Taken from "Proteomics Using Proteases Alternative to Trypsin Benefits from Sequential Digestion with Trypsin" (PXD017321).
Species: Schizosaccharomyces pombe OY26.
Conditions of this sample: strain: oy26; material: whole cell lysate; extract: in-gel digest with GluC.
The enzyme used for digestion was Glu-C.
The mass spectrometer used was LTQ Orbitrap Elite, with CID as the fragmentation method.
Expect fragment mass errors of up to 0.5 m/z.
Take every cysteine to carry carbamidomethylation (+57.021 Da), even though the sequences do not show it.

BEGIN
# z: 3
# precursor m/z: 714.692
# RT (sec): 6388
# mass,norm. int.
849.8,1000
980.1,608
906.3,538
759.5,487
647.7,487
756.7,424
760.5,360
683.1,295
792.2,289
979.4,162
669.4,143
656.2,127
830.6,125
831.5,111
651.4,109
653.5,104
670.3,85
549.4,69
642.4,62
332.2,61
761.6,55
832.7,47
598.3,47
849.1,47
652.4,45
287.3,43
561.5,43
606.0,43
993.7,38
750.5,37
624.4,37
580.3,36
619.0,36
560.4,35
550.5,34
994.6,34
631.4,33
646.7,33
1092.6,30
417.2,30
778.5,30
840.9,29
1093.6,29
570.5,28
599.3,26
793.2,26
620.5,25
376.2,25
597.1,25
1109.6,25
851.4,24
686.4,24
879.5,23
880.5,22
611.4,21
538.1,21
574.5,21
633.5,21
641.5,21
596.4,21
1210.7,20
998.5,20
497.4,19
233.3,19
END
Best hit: ALFLDAFAGDQSRFARIDE
Estimated probability: 99%
Alternatives: none found
Mods: none | Elemental formula: C96H144N26O30 | Calculated monoisotopic mass: 2141.0542 Da | Share of listed intensity explained: 48% | Backbone bonds with an ion: 7 of 18 | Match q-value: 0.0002 | Protein's organism: Schizosaccharomyces pombe | Precursor neutral mass: 2141.054 Da | Order not fixed by the main ion series: A1-L2, G9-E19
Fragment annotation:
b3	332.2
y11^2	647.7
y17^3	653.5
y12^2	683.1
y13^2	756.7
y14^2	792.2
y15^2	849.8
y7 or b9	906.3
y17^2	979.4